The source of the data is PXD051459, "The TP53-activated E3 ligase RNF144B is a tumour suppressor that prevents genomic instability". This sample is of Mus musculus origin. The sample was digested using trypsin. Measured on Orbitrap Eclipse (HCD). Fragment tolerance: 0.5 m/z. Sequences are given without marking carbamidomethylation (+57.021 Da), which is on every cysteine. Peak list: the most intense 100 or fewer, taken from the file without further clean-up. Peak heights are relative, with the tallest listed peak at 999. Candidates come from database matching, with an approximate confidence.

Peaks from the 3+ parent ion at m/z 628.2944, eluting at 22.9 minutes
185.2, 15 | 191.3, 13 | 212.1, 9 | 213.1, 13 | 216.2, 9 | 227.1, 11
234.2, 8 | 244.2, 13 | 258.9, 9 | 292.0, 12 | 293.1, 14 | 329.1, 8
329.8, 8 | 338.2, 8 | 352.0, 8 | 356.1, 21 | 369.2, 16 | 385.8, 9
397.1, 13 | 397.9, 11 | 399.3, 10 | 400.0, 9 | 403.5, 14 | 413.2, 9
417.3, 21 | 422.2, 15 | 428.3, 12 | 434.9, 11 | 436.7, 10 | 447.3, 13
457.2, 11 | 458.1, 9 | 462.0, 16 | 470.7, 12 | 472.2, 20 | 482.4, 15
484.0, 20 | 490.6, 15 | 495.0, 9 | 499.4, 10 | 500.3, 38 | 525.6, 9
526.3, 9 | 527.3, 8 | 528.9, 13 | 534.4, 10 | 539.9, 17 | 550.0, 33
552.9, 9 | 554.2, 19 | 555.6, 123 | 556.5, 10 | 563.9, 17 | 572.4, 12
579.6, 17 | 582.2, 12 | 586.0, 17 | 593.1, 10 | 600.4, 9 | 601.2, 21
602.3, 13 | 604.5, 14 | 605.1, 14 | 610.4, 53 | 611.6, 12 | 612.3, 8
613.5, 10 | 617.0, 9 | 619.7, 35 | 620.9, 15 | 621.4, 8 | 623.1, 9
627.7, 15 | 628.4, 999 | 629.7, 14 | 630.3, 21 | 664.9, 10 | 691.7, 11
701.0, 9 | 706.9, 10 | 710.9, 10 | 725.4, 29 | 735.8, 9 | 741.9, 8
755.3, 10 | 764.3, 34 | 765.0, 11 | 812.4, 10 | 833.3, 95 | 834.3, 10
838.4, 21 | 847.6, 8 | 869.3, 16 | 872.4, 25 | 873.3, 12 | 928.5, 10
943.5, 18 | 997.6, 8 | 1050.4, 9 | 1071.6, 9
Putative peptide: AFHGAAGEAGAAFGNHGANR
Conf.: 0.99
Alternative assignments: none
Modifications: none
Matched intensity: 20%
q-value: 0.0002
Species: Mus musculus
Observed mass: 1881.861 Da
Annotated peaks:
m/z 417.3: y4
m/z 554.2: y5
m/z 725.4: y7
m/z 872.4: y8
m/z 943.5: y9
m/z 1071.6: y11
m/z 664.9: y14(2+)
m/z 735.8: y16(2+)
m/z 764.3: y17(2+)
m/z 833.3: y18(2+)
m/z 555.6: y18(3+)
m/z 356.1: b3
m/z 413.2: b4
m/z 612.3: b7
m/z 812.4: b9
m/z 869.3: b10
m/z 470.7: b11(2+)
m/z 399.3: y4-H2O
m/z 338.2: b3-H2O
m/z 873.3: y8 iso1